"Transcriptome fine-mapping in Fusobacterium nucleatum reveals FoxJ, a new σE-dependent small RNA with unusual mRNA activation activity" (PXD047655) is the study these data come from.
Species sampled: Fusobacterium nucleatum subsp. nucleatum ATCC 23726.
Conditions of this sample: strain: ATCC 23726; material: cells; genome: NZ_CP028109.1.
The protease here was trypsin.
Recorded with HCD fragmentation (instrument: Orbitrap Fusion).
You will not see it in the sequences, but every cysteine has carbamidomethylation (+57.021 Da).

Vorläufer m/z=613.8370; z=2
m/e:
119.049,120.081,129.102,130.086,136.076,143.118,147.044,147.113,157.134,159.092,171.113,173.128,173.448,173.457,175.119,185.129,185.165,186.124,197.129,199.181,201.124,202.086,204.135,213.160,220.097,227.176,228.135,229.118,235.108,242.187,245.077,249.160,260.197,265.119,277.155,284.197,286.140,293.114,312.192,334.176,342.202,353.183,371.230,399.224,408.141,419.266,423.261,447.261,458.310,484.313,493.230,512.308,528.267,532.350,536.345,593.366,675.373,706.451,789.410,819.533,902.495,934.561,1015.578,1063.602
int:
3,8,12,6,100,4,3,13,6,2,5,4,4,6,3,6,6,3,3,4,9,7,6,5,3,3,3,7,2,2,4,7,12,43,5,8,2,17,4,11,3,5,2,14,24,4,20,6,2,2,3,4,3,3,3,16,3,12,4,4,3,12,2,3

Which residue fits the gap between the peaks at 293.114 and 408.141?
The gap comes to 115.027. The residue that fits is aspartate (D), residue mass 115.027.

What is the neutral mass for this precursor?
1225.659 Da, calculated as (m/z − 1.00728) × 2.

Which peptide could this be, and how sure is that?
* YEDILGIYLK | 0.99

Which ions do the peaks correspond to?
[(129.102, "y1-H2O"), (130.086, "y1-NH3"), (136.076, "imm Y"), (143.118, "int LG-CO"), (147.113, "y1"), (171.113, "int LG"), (199.181, "int IL-CO"), (201.124, "int DI-CO"), (227.176, "int IL"), (229.118, "int DI"), (242.187, "y2-H2O"), (245.077, "int ED"), (249.160, "int IY-CO"), (260.197, "y2"), (265.119, "a2"), (277.155, "int IY"), (284.197, "int ILG"), (293.114, "b2"), (334.176, "int GIY"), (342.202, "int DIL"), (399.224, "int DILG"), (408.141, "b3"), (423.261, "y3"), (447.261, "int LGIY"), (536.345, "y4"), (593.366, "y5"), (706.451, "y6"), (819.533, "y7"), (934.561, "y8"), (1063.602, "y9")]

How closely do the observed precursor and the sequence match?
Since the calculated m/z is 613.8370, the error works out to 0.0 ppm.